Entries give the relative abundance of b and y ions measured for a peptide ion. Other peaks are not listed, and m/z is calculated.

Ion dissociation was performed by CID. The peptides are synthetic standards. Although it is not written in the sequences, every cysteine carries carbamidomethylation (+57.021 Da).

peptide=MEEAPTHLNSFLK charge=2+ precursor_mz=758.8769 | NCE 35
- 1370.641/15 "b12"
- 1257.557/7 "b11"
- 1256.663/12 "y11"
- 1127.621/21 "y10"
- 1110.488/5 "b10"
- 1056.584/100 "y9"
- 1023.456/6 "b9"
- 959.531/9 "y8"
- 909.413/13 "b8"
- 858.483/9 "y7"
- 796.329/6 "b7"
- 721.424/32 "y6"
- 693.357/7 "y12^2"
- 659.271/7 "b6"
- 629.282/9 "b11^2"
- 628.835/21 "y11^2"
- 608.340/16 "y5"
- 564.314/33 "y10^2"
- 558.223/7 "b5"
- 555.748/3 "b10^2"
- 528.795/15 "y9^2"
- 512.232/1 "b9^2"
- 494.297/5 "y4"
- 480.269/2 "y8^2"
- 461.170/13 "b4"
- 455.210/1 "b8^2"
- 429.745/3 "y7^2"
- 407.265/3 "y3"
- 398.668/2 "b7^2"
- 390.133/13 "b3"
- 261.090/10 "b2"
- 260.197/2 "y2"

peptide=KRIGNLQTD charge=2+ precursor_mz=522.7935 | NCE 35
- 916.485/18 "y8"
- 810.494/95 "b7"
- 760.384/23 "y7"
- 682.436/48 "b6"
- 569.352/23 "b5"
- 476.235/5 "y4"
- 458.746/5 "y8^2"
- 456.275/100 "b8^2"
- 455.309/7 "b4"
- 405.751/50 "b7^2"
- 398.287/11 "b3"
- 363.151/7 "y3"
- 341.722/9 "b6^2"
- 285.203/32 "b2"
- 235.092/50 "y2"

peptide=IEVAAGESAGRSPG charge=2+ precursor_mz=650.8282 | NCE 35
- 1128.564/100 "b12"
- 1041.532/77 "b11"
- 888.417/9 "y10"
- 885.431/10 "b10"
- 828.410/12 "b9"
- 817.380/22 "y9"
- 760.358/5 "y8"
- 757.373/7 "b8"
- 670.341/8 "b7"
- 631.316/13 "y7"
- 613.312/10 "b13^2"
- 564.786/24 "b12^2"
- 544.284/9 "y6"
- 541.298/3 "b6"
- 529.765/2 "y12^2"
- 521.270/15 "b11^2"
- 484.277/10 "b5"
- 473.247/30 "y5"
- 416.225/12 "y4"
- 413.239/4 "b4"
- 342.202/1 "b3"
- 260.124/26 "y3"

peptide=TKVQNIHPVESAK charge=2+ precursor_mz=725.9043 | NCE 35
- 1304.696/7 "b12"
- 1233.659/3 "b11"
- 1221.659/29 "y11"
- 1146.627/21 "b10"
- 1122.590/31 "y10"
- 1017.584/14 "b9"
- 994.532/37 "y9"
- 918.516/2 "b8"
- 880.489/16 "y8"
- 821.463/74 "b7"
- 767.405/80 "y7"
- 684.404/31 "b6"
- 675.380/11 "y12^2"
- 652.852/21 "b12^2"
- 630.346/100 "y6"
- 617.333/5 "b11^2"
- 611.333/60 "y11^2"
- 573.817/7 "b10^2"
- 571.320/6 "b5"
- 561.799/8 "y10^2"
- 533.293/5 "y5"
- 509.296/4 "b9^2"
- 497.769/2 "y9^2"
- 457.277/4 "b4"
- 440.748/6 "y8^2"
- 434.225/11 "y4"
- 411.235/1 "b7^2"
- 384.206/3 "y7^2"
- 342.706/4 "b6^2"
- 329.218/11 "b3"
- 305.182/12 "y3"
- 230.150/7 "b2"
- 218.150/1 "y2"

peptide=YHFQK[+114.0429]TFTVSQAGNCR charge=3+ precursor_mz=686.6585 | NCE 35
- 1353.659/1 "b10"
- 1266.627/5 "b9"
- 1167.558/4 "b8"
- 1139.526/2 "y10"
- 1066.510/6 "b7"
- 992.458/13 "y9"
- 947.952/2 "y15^2"
- 942.428/6 "b15^2"
- 919.442/5 "b6"
- 891.410/19 "y8"
- 879.423/40 "y14^2"
- 862.413/14 "b14^2"
- 818.394/7 "b5"
- 805.889/24 "y13^2"
- 792.342/69 "y7"
- 776.881/53 "b12^2"
- 741.860/38 "y12^2"
- 741.362/16 "b11^2"
- 705.310/32 "y6"
- 677.333/37 "b10^2"
- 633.817/35 "b9^2"
- 620.791/5 "y11^2"
- 584.283/20 "b8^2"
- 577.251/76 "y5"
- 576.257/17 "b4"
- 570.267/6 "y10^2"
- 533.759/16 "b7^2"
- 506.214/100 "y4"
- 496.733/5 "y9^2"
- 460.225/4 "b6^2"
- 449.193/16 "y3"
- 448.198/8 "b3"
- 446.209/4 "y8^2"
- 409.701/2 "b5^2"
- 396.674/5 "y7^2"
- 353.158/3 "y6^2"
- 335.150/6 "y2"
- 301.130/20 "b2"

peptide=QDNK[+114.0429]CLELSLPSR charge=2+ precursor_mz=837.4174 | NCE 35
- 1430.742/2 "y11"
- 1316.699/8 "y10"
- 1315.631/17 "b10"
- 1202.547/5 "b9"
- 1115.515/7 "b8"
- 1074.561/18 "y9"
- 1002.431/5 "b7"
- 914.531/10 "y8"
- 873.388/3 "b6"
- 801.446/27 "y7"
- 773.388/6 "y12^2"
- 760.304/1 "b5"
- 715.875/25 "y11^2"
- 706.846/1 "b11^2"
- 672.404/40 "y6"
- 658.319/4 "b10^2"
- 600.274/2 "b4"
- 559.320/52 "y5"
- 472.288/35 "y4"
- 359.204/100 "y3"
- 358.136/1 "b3"
- 262.151/1 "y2"

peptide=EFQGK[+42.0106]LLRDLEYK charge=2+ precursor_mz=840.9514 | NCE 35
- 1534.790/24 "b12"
- 1404.785/1 "y11"
- 1371.727/100 "b11"
- 1276.726/14 "y10"
- 1242.684/25 "b10"
- 1219.704/6 "y9"
- 1129.600/61 "b9"
- 1049.599/18 "y8"
- 1014.573/15 "b8"
- 936.515/14 "y7"
- 858.472/4 "b7"
- 823.431/82 "y6"
- 776.430/33 "y12^2"
- 767.899/8 "b12^2"
- 745.388/5 "b6"
- 702.896/20 "y11^2"
- 686.367/9 "b11^2"
- 667.330/14 "y5"
- 638.867/8 "y10^2"
- 632.304/5 "b5"
- 621.846/6 "b10^2"
- 610.356/2 "y9^2"
- 565.304/6 "b9^2"
- 552.303/42 "y4"
- 525.303/1 "y8^2"
- 468.761/2 "y7^2"
- 462.198/1 "b4"
- 439.219/7 "y3"
- 429.740/1 "b7^2"
- 405.177/3 "b3"
- 373.198/1 "b6^2"
- 310.176/53 "y2"

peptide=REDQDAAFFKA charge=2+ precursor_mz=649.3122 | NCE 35
- 1141.516/1 "y10"
- 1080.474/100 "b9"
- 1012.473/1 "y9"
- 933.406/88 "b8"
- 897.446/12 "y8"
- 786.338/43 "b7"
- 769.388/2 "y7"
- 715.301/11 "b6"
- 654.361/4 "y6"
- 644.263/16 "b5"
- 604.788/3 "b10^2"
- 583.324/5 "y5"
- 571.262/2 "y10^2"
- 540.741/3 "b9^2"
- 529.237/5 "b4"
- 512.287/13 "y4"
- 467.207/4 "b8^2"
- 449.227/2 "y8^2"
- 401.178/31 "b3"
- 393.672/3 "b7^2"
- 385.198/1 "y7^2"
- 365.218/15 "y3"
- 292.166/3 "y5^2"
- 286.151/3 "b2"
- 218.150/11 "y2"

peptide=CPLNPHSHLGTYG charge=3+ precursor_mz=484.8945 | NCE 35
- 968.458/1 "y9"
- 871.406/1 "y8"
- 734.347/11 "y7"
- 719.329/3 "b6"
- 689.322/19 "b12^2"
- 647.315/19 "y6"
- 607.790/57 "b11^2"
- 598.296/100 "y11^2"
- 582.270/3 "b5"
- 557.267/16 "b10^2"
- 541.754/12 "y10^2"
- 528.756/11 "b9^2"
- 510.256/7 "y5"
- 436.206/15 "y8^2"
- 403.684/2 "b7^2"
- 397.172/6 "y4"
- 371.175/6 "b3"
- 367.677/2 "y7^2"
- 360.168/6 "b6^2"
- 340.150/2 "y3"
- 324.161/1 "y6^2"
- 258.091/2 "b2"
- 239.103/27 "y2"

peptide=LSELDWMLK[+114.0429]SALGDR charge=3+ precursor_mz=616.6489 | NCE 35
- 1388.688/1 "b11"
- 1230.619/2 "b9"
- 1104.583/2 "y9"
- 988.481/19 "b8"
- 973.543/3 "y8"
- 875.397/23 "b7"
- 867.928/100 "y14^2"
- 860.458/12 "y7"
- 837.414/2 "b14^2"
- 824.412/94 "y13^2"
- 779.900/2 "b13^2"
- 759.890/39 "y12^2"
- 751.390/20 "b12^2"
- 744.356/22 "b6"
- 703.348/32 "y11^2"
- 694.848/12 "b11^2"
- 659.329/8 "b10^2"
- 645.835/36 "y10^2"
- 618.321/1 "y6"
- 558.277/15 "b5"
- 552.795/16 "y9^2"
- 531.289/28 "y5"
- 487.275/40 "y8^2"
- 460.251/100 "y4"
- 443.250/15 "b4"
- 430.733/49 "y7^2"
- 347.167/58 "y3"
- 330.166/14 "b3"
- 309.664/2 "y6^2"
- 290.146/4 "y2"
- 230.629/1 "y4^2"
- 201.123/10 "b2"
- 175.119/3 "y1"